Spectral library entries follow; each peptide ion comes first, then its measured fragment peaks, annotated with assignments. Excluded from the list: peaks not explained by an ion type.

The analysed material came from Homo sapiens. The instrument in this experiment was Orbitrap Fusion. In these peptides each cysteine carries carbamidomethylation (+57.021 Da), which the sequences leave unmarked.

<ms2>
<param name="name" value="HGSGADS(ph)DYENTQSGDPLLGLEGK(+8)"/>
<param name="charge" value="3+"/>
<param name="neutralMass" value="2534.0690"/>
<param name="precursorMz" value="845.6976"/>
<mz>834.526 1093.610 511.300 624.386 212.149 709.260 1001.365 136.076 1006.573 872.326 970.305 1099.346 341.194 195.088 608.736 323.182 807.245 183.149 454.277 1115.415 525.205 137.117 1213.383 657.717 1204.636 410.181 230.114 648.717 1221.654 212.103 623.374 501.186 417.766 211.146 413.239 317.150 324.230</mz>
<RelativeIntensity>100.0 62.4 57.9 38.7 37.3 35.3 35.0 31.1 30.0 27.1 22.8 21.7 20.6 19.4 17.8 17.5 17.4 17.2 15.3 15.1 14.4 13.5 12.5 12.4 11.8 10.5 10.0 9.0 8.7 8.5 8.4 7.4 7.4 7.2 6.4 6.0 6.0</RelativeIntensity>
<ion>"y8" "y11" "y5" "y6" "y2" "b8-H3PO4" "b10-H3PO4" "immonium Y" "y10" "b9-H3PO4" "b9" "b10" "y3" "b2" "b12-H3PO4^2" "y3-H2O" "b8" "int PL-CO" "y4" "b11-H3PO4" "b6" "y1-H2O" "b11" "b12^2" "y12-NH3" "b5" "int TQ" "b12-H2O^2" "y12" "int TQ-H2O" "int PLLGLE" "b10-H3PO4^2" "y8^2" "int PL" "int LGLE" "int TQS" "int PLL"</ion>
</ms2>
Match confidence: high

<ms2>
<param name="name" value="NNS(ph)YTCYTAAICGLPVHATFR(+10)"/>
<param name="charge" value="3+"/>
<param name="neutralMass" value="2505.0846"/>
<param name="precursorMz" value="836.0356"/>
<mz>1167.572 1007.547 298.111 641.330 419.229 504.275 1280.655 136.074 321.170 1351.689 331.139 212.064 762.398 229.091 1128.420 923.950 584.301 244.127 120.080 475.772 133.042 676.349 640.836 324.097 425.145 950.531 1055.999 843.929 740.399 218.056 407.132 173.090 433.238 396.093 370.700 262.083 461.177 185.127 402.182</mz>
<RelativeIntensity>100.0 54.9 51.6 39.4 36.2 35.6 27.9 27.0 23.5 21.1 18.6 15.9 15.7 15.4 15.3 13.8 12.9 12.0 11.9 11.2 10.7 10.5 10.4 9.8 9.7 9.4 9.3 9.1 8.8 8.7 7.5 7.1 7.1 6.7 6.7 6.6 6.4 6.2 6.2</RelativeIntensity>
<ion>"y10" "y9" "b3-H3PO4" "y5" "y7^2" "y4" "y11" "immonium Y" "y5^2" "y12" "int ICG" "b2-NH3" "y14^2" "b2" "b10-H3PO4" "y16^2" "y10^2" "y4-NH3^2" "immonium F" "y8^2" "immonium C(cam)" "y12^2" "y11^2" "int CY" "int YTC" "y8" "y18^2" "y15^2" "y6" "int CG" "int YTC-H2O" "int TA" "y3" "b3" "y6^2" "int TC" "b4-H3PO4" "y1" "int AICG"</ion>
</ms2>
Match confidence: fairly high

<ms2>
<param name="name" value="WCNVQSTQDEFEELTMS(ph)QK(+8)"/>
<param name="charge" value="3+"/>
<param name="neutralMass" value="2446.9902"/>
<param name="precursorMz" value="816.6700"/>
<mz>120.079 584.287 483.242 955.446 560.220 697.367 1102.499 347.113 352.203 137.115 826.405 159.089 461.153 671.255 1346.577 688.277 682.265 924.394 450.181 795.346 532.227 217.079 1053.421 543.197 775.318 1200.501 689.272 432.168 1119.468 283.183 542.224 406.158 1231.544 906.381 758.287 373.127</mz>
<RelativeIntensity>100.0 99.2 79.3 67.5 65.0 64.7 60.8 55.0 51.5 49.8 48.3 45.0 42.3 36.5 35.2 34.0 33.1 29.7 29.4 29.4 29.0 28.3 26.9 26.8 25.4 25.3 24.4 23.8 21.3 21.0 20.3 20.0 19.4 19.3 16.7 16.6</RelativeIntensity>
<ion>"immonium F" "y5-H3PO4" "y4-H3PO4" "y8-H3PO4" "b4" "y6-H3PO4" "y9-H3PO4" "b2" "y3-H3PO4" "y1-H2O" "y7-H3PO4" "immonium W" "b3" "b5-NH3" "y11-H3PO4" "b5" "y5" "y7" "y3" "y6" "a4" "y3-NH3^2" "y8" "b4-NH3" "b6" "y9" "b5+i" "y3-H2O" "b9" "y2" "b4-H2O" "int EFE" "y10-H3PO4" "y7-H2O" "b6-NH3" "int QDE"</ion>
</ms2>
Match confidence: high